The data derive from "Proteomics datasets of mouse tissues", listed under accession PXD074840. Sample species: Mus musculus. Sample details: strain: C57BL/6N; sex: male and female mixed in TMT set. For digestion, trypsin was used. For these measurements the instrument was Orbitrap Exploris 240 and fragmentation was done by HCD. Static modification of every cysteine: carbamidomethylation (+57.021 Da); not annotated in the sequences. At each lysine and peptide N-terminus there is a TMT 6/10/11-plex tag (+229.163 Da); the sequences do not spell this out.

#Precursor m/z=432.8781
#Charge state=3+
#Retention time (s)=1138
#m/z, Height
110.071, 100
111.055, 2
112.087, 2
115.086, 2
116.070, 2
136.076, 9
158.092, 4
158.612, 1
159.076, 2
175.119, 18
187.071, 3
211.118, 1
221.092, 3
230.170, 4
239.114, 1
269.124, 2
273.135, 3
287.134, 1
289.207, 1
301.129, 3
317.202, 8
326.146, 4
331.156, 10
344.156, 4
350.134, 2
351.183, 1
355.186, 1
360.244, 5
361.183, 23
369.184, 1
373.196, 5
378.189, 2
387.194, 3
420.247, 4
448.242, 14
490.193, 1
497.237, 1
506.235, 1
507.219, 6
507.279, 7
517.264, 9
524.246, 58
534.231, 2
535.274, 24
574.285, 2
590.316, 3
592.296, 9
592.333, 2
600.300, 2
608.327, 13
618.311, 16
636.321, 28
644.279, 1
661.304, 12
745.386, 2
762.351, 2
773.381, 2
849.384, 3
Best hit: SMSTHYGER - near certain, 99%
Elemental formula: C51[13C]4H86N15[15N]O18S; Theoretical neutral mass: 1295.6131 Da; Precursor error: -0.5 ppm; Explained intensity: 91%; Cleavages seen: 8 of 8; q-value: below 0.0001
Peak assignments: H immonium at 110.071; R-NH3 immonium at 112.087; Y immonium at 136.076; y(1)-NH3 at 158.092; internal GE-CO at 159.076; y(1) at 175.119; internal GE at 187.071; internal TH-CO at 211.118; internal YG at 221.092; intact tag at 230.170; internal TH at 239.114; internal HY-CO at 273.135; y(2)-NH3 at 287.134; a(1) at 289.207; internal HY at 301.129; b(1) at 317.202; internal STH at 326.146; y(5)²⁺ at 331.156; y(3)-NH3 at 344.156; internal YGE at 350.134; y(3) at 361.183; b(5)-H2O²⁺ at 378.189; b(5)²⁺ at 387.194; a(2) at 420.247; b(2) at 448.242; b(7)²⁺ at 497.237; y(4)-H2O at 506.235; y(4)-NH3 at 507.219; a(3) at 507.279; b(3)-H2O at 517.264; y(4) at 524.246; b(3) at 535.274; a(4) at 608.327; b(4)-H2O at 618.311; b(4) at 636.321; y(5)-NH3 at 644.279; y(5) at 661.304; a(5) at 745.386; y(6) at 762.351; b(5) at 773.381; y(7) at 849.384